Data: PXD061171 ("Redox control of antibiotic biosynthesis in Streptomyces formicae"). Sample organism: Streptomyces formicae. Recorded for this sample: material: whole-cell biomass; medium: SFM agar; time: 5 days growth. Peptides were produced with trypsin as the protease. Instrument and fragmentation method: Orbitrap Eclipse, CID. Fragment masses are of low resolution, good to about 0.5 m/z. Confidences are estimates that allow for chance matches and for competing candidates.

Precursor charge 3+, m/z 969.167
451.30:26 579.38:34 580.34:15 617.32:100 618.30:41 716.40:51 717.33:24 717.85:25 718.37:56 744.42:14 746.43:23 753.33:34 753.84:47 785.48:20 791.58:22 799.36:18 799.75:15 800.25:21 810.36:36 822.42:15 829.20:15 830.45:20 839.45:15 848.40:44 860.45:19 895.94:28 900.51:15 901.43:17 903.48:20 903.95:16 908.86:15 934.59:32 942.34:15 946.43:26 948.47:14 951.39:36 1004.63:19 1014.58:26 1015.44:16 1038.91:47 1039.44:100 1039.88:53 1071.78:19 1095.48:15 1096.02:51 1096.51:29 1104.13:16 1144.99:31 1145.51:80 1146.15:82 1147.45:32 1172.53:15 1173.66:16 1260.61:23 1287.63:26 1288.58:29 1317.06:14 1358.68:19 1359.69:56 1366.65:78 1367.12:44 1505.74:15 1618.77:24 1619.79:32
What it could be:
* (tmtpro)-LEAGASEGSWAAAIDASNALVDDLVR (confidence 0.90)
Mods: a TMTpro tag on the N-terminus | Calculated monoisotopic mass: 2904.4790 Da | Intensity explained: 40% | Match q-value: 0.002 | Measured neutral mass: 2904.479 Da | Residues the ladder does not order: L1-A5, S6-A13, A16-S17, N18-A19
Peaks accounted for: {"617.32": "y5", "1039.44": "b19^2", "1145.51": "b21^2", "1366.65": "b25^2", "716.40": "y6", "1096.02": "b20^2", "753.84": "b13^2", "810.36": "b14^2", "1287.63": "y12", "1014.58": "y9", "946.43": "b17^2", "1618.77": "b14", "717.33": "y6 13C", "1260.61": "b23^2", "746.43": "b5", "1015.44": "y9 13C", "1172.53": "y11", "1505.74": "b13", "900.51": "y8 or y17^2", "1317.06": "b24^2", "744.42": "b13-H2O^2"}